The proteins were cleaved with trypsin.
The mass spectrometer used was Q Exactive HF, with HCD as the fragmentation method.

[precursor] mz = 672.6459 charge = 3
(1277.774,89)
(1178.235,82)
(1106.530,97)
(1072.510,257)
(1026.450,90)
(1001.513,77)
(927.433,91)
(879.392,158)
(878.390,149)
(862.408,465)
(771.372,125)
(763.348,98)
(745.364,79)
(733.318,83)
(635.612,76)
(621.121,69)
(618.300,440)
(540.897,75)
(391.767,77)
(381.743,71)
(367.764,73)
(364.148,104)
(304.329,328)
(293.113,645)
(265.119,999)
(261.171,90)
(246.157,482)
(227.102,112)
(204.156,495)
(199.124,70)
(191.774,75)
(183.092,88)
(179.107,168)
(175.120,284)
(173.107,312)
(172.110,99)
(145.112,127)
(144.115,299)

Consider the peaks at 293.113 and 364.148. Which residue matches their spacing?
They sit 71.035 apart, and that matches alanine (A) (residue mass 71.037).

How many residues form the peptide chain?
Residue count: 16.

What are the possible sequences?
YEAYFNRPEIDGWEAR, probability 99%

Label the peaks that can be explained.
175.120 y1; 227.102 internal PE; 246.157 y2; 265.119 a2; 293.113 b2; 364.148 b3; 618.300 y5; 733.318 y6; 745.364 y12++; 862.408 y14++; 1072.510 y9

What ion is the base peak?
That peak, m/z 265.119, is a2: the first 2 residues (YE), charge 1+, minus CO.

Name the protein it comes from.
Cytochrome c oxidase subunit 5A, mitochondrial (AgaP_AGAP011159, Q7PSR9), residues 47 to 62.